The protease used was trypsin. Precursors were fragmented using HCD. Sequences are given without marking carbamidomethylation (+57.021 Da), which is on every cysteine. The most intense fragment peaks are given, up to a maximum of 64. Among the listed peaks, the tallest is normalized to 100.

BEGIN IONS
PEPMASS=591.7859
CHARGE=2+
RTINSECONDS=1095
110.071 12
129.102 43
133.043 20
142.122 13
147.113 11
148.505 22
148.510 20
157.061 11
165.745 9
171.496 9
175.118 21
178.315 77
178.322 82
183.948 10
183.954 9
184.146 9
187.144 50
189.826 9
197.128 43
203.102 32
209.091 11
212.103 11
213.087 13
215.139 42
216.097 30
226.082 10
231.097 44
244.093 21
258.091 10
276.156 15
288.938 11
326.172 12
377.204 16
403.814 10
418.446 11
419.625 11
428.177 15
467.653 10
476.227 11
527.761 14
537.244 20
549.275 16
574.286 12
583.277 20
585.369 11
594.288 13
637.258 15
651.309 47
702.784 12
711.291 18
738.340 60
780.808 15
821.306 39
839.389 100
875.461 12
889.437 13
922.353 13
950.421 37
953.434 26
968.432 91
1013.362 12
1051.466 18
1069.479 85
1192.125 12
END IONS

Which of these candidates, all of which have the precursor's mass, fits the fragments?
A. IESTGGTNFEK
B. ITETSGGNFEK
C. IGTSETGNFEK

The answer is ITETSGGNFEK, option B.

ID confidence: 0.99
Fragment ions: 147.113 y1, 276.156 y2, 594.288 y5, 651.309 y6, 738.340 y7, 839.389 y8, 968.432 y9, 1069.479 y10, 215.139 b2, 129.102 y1-H2O, 950.421 y9-H2O, 1051.466 y10-H2O, 197.128 b2-H2O, 326.172 b3-H2O, 187.144 a2, 583.277 precursor-NH3(2+), 203.102 TE-CO internal, 213.087 TE-H2O internal, 231.097 TE internal